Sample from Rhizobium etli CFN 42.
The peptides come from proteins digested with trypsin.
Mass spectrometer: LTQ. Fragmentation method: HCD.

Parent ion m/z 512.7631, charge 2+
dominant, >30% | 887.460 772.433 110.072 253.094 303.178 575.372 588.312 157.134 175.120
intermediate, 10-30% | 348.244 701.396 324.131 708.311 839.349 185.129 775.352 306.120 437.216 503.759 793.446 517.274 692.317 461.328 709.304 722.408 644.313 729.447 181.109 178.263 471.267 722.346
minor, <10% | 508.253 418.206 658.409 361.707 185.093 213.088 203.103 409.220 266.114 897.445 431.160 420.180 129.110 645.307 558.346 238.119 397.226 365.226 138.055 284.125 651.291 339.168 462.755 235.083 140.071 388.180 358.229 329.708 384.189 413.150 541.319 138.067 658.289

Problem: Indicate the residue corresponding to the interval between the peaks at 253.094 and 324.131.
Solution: A residue mass of 71.037, that of alanine (A), matches the observed gap of 71.037.

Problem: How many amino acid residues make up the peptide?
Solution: A total of 10 residues.

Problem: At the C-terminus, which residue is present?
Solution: Residue: arginine (R).

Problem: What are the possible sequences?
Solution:
#1 HDALAVDAGR [0.99]

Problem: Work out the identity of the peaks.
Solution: 175.12 = y1, 303.18 = y3, 418.21 = y4, 517.27 = y5, 588.31 = y6, 701.40 = y7, 772.43 = y8, 887.46 = y9, 253.09 = b2, 324.13 = b3, 437.22 = b4, 508.25 = b5, 722.35 = b7, 235.08 = b2-H2O, 306.12 = b3-H2O, 409.22 = a4, 503.76 = precursor-H2O++, 157.13 = internal AL-CO, 185.13 = internal AL, 110.07 = imm. H

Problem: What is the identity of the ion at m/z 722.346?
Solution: That peak, m/z 722.346, is b7: the first 7 residues (HDALAVD), charge 1+.

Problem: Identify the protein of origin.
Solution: Hypothetical conserved protein (RHE_CH03338, Q2K4Y5), residues 31 to 40.